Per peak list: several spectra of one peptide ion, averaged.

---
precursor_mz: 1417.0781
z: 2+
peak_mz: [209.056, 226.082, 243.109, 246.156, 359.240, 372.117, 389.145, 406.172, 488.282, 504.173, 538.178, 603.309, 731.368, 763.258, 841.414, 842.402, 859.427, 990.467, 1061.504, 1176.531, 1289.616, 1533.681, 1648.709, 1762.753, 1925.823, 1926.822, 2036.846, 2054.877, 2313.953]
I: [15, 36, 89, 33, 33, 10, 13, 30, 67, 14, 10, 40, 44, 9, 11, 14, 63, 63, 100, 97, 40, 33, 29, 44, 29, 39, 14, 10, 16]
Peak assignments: 226.08 b2-17; 243.11 b2; 246.16 y2; 359.24 y3; 389.15 b3-17; 406.17 b3; 488.28 y4; 504.17 b4-17; 603.31 y5; 731.37 y6; 763.26 b7-17; 841.41 y7-18; 842.40 y7-17; 859.43 y7; 990.47 y8; 1061.50 y9; 1176.53 y10; 1289.62 y11; 1533.68 y13; 1648.71 y14; 1762.75 y15; 1925.82 y16; 1926.82 y16 isotope; 2036.85 y17-17
Proposed sequence: NQYDSGDQYNDDEIDAMQQDELAR
Assignment confidence: 0.99
PTMs: none

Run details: Source species: Escherichia coli. Precursors were fragmented using HCD.